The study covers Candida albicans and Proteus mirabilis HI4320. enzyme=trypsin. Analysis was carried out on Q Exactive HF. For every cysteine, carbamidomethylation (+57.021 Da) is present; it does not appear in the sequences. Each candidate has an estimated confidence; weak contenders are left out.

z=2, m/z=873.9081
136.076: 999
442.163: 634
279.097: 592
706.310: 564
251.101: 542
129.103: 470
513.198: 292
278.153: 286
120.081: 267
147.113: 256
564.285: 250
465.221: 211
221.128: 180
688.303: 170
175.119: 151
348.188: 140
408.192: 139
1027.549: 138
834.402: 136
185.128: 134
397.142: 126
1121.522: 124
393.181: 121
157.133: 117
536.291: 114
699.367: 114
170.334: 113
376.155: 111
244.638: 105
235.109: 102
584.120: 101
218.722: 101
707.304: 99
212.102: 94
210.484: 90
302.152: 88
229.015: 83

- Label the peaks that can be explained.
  {"y1+ +K": 147.113, "y2+ +M": 278.153, "y3+ +D": 393.181, "y6+ +PTD": 706.310, "y7+ +K": 834.402, "y10+ +MGV": 1121.522, "b2+ +DY": 279.097, "b3+ +Y": 442.163, "b4+ +A": 513.198, "y1-H2O+": 129.103, "y3-NH3+": 376.155, "y6-H2O+": 688.303, "a2+": 251.101, "AI-CO internal": 157.133, "AI internal": 185.128, "YA internal": 235.109, "IMG internal": 302.152, "imm Y": 136.076}

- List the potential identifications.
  {"DYYAIMGVKPTDDMK": "99%"}

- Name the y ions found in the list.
  y1, y2, y3, y6, y7 and y10.

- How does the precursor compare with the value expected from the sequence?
  The calculated m/z equals 873.9075; accordingly, the error equals +0.7 ppm.